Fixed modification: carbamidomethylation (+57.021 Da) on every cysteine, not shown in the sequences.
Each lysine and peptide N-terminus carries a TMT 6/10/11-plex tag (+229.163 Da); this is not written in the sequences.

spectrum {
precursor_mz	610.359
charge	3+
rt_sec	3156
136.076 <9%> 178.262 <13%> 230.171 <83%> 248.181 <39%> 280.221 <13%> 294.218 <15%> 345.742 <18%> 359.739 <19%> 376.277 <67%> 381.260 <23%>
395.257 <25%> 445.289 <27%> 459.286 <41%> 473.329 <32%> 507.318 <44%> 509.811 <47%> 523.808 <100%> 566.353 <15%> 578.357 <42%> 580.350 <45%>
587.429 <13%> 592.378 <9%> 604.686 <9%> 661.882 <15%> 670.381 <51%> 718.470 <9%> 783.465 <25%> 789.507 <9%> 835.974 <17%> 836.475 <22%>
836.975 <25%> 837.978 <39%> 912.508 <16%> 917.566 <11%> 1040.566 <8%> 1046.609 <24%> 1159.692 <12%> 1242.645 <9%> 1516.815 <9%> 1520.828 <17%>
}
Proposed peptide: KMAQELYMK [secure]
Mods: only the fixed ones; Formula: C74[13C]12H144N15[15N]3O20S2; Calculated monoisotopic mass: 1828.0559 Da; Matched intensity: 62%; Bond coverage: 8 of 8; Precursor neutral mass: 1828.055 Da; Residues whose order the peaks leave open: none
Peak labels: 523.808 b5++ | 230.171 tag ion | 376.277 y1+ | 670.381 y3+ | 580.350 b6++ | 507.318 y2+ | 459.286 b4++ | 783.465 y4+ | 395.257 b3++ | 1046.609 b5+ | 359.739 b2++ | 912.508 y5+ | 661.882 b7++ | 294.218 b1++ | 587.429 b1+ | 1159.692 b6+ | 917.566 b4+ | 136.076 Y immonium | 789.507 b3+ | 1242.645 y8+ | 604.686 precursor-NH3+++ | 718.470 b2+ | 1040.566 y6+

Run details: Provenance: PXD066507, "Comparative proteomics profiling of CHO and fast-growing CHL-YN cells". The sample was sourced from Cricetulus griseus. Sample conditions: tmt channels: CHO-K1-IgG cells, CHL-YN-IgG cells, lung tissue (triplicates); fraction: 24. The proteins were cleaved with trypsin. Spectra were acquired by HCD fragmentation; the instrument was Orbitrap Fusion Lumos.